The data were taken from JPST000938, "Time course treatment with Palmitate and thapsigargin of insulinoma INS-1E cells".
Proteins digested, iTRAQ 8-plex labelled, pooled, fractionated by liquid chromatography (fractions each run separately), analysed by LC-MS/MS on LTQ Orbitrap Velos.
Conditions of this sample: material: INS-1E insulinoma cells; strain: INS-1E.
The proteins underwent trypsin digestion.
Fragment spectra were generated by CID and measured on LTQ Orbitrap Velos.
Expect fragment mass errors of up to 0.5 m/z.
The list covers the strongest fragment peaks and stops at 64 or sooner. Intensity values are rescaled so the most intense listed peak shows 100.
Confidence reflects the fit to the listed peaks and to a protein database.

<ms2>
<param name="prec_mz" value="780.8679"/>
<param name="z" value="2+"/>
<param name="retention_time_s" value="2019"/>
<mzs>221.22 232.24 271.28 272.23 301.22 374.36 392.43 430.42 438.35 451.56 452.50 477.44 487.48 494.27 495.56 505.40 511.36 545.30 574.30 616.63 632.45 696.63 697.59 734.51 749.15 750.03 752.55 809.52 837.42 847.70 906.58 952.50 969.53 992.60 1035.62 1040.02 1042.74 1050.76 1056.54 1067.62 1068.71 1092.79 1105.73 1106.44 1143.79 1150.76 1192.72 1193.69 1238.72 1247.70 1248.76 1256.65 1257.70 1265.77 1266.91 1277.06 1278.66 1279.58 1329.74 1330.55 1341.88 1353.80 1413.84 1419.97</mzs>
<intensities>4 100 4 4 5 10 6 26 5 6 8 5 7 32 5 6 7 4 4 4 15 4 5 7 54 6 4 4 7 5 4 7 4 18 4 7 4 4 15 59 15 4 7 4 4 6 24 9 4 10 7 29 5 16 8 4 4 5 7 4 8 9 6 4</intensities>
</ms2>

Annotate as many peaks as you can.
y2 +GR (232.24); y4 +M(ox)D (494.27); y7 +LSD (809.52); y8 +C(cam) (969.53); y9 +S (1056.54); b1 +(itraq8)-S (392.43); b2 +L (505.40); b4 +SC(cam) (752.55); b7 +LSD (1067.62); b9 +M(ox)D (1329.74); b2-18 (487.48); b4-18 (734.51); a2 (477.44); b7 isotope (1068.71); b9 isotope (1330.55)

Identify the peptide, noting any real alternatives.
(itraq8)-SLSC(cam)LSDM(ox)DGR
Confidence in the match: near certain, 99%

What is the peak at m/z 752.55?
Assignment for m/z 752.55: b4, i.e. the first 4 residues (SLSC), charge 1+.

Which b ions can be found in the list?
b1, b2, b4, b7 and b9.